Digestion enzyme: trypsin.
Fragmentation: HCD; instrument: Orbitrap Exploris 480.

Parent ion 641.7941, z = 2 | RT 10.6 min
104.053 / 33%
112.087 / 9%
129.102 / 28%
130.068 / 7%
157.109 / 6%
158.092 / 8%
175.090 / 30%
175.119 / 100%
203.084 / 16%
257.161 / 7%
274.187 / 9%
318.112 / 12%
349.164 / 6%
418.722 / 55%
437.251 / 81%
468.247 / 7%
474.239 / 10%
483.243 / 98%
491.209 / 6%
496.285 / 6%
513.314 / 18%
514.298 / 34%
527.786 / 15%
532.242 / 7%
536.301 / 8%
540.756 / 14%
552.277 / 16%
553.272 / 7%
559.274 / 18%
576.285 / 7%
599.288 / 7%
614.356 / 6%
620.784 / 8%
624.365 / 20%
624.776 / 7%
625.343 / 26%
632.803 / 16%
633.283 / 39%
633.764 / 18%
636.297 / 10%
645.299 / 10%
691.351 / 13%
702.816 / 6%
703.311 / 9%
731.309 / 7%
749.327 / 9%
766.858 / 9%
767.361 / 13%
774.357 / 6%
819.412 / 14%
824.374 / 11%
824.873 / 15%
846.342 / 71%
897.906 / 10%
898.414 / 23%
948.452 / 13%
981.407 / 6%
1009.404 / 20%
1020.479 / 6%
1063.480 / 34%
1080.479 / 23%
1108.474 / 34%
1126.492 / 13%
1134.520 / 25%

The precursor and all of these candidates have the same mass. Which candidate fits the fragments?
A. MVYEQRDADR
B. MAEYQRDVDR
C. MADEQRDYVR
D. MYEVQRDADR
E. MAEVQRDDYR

Answer C: MADEQRDYVR. Looking at matched b and y ions, we get 3 for A, 5 for B, 13 for C, 3 for D and 5 for E.

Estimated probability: 99%
Fragment matches: Imm-M (104.053); Imm-R-NH3 (112.087); y1-H2O (157.109); y1-NH3 (158.092); a2 (175.090); y1 (175.119); b2 (203.084); y2-NH3 (257.161); y2 (274.187); b3 (318.112); y6^2 (418.722); y3 (437.251); y7-H2O^2 (474.239); y7^2 (483.243); y8-NH3^2 (532.242); y8^2 (540.756); y4 (552.277); parent-NH3^2 (633.283); y5-NH3 (691.351); b6 (731.309); y6-NH3 (819.412); b7 (846.342); y7-NH3 (948.452); a8 (981.407); b8 (1009.404); y8-NH3 (1063.480); a9 (1080.479); b9 (1108.474); y9-NH3 (1134.520)